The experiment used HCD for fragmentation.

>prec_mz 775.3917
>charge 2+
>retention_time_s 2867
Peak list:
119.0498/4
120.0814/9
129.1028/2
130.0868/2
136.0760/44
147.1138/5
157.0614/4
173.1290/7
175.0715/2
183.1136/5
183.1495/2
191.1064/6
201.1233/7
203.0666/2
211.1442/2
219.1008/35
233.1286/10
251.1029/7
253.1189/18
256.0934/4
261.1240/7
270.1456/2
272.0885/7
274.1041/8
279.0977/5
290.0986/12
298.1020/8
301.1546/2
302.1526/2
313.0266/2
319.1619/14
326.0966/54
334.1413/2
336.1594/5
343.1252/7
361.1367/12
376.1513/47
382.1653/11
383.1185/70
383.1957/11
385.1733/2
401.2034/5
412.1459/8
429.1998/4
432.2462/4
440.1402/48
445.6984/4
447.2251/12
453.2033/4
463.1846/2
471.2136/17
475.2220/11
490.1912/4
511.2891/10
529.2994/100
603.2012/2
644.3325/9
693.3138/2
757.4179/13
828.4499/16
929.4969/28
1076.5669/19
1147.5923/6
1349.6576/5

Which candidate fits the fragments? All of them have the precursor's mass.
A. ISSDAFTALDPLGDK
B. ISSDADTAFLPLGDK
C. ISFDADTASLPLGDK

Answer: A, ISSDAFTALDPLGDK. Matched b and y ions per candidate: 12 for A, 8 for B and 6 for C.

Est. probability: 99%
Marked peaks: 120.0814: imm. F, 129.1028: y1-18, 130.0868: y1-17, 147.1138: y1, 173.1290: a2, 183.1136: b2-18, 201.1233: b2, 256.0934: SDA-18 internal, 270.1456: b3-18, 272.0885: SSD-18 internal, 274.1041: SDA internal, 290.0986: SSD internal, 301.1546: y3-18, 319.1619: y3, 334.1413: DAF internal, 361.1367: SSDA internal, 383.1957: DPLG internal, 385.1733: b4-18, 401.2034: TALD internal, 432.2462: y4, 511.2891: y5-18, 529.2994: y5, 644.3325: y6, 757.4179: y7, 828.4499: y8, 929.4969: y9, 1076.5669: y10, 1147.5923: y11, 1349.6576: y13